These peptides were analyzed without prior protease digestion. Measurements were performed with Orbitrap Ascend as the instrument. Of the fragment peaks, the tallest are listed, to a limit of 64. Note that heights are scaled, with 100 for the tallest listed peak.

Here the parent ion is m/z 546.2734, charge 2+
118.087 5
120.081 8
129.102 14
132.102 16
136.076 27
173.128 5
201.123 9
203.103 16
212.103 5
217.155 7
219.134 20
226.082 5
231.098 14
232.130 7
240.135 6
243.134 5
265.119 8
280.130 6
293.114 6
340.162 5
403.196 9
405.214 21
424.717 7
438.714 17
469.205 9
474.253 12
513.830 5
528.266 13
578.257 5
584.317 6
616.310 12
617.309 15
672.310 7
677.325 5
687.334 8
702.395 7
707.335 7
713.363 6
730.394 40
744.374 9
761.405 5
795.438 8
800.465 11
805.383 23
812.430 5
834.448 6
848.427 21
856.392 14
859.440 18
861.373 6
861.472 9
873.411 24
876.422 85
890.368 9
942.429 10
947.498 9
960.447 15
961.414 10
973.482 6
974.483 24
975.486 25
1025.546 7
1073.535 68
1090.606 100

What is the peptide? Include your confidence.
KEFPNQESL
Est. probability: 99%

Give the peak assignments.
132.102 (y_1 +L), 219.134 (y_2 +S), 687.334 (y_6), 405.214 (b_3 +KEF), 616.310 (b_5 +PN), 744.374 (b_6 +Q), 873.411 (b_7 +E), 960.447 (b_8 +S), 201.123 (y_2-H2O), 240.135 (b_2-H2O), 856.392 (b_7-NH3), 942.429 (b_8-H2O), 120.081 (Imm-F)

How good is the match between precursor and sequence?
m/z (calc) = 546.2720; error = +2.5 ppm.

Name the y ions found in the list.
y1, y2 and y6.

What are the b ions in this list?
b3, b5, b6, b7 and b8.

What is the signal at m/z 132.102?
mz=132.102; ion=y_1; description=the last residue (L), charge 1+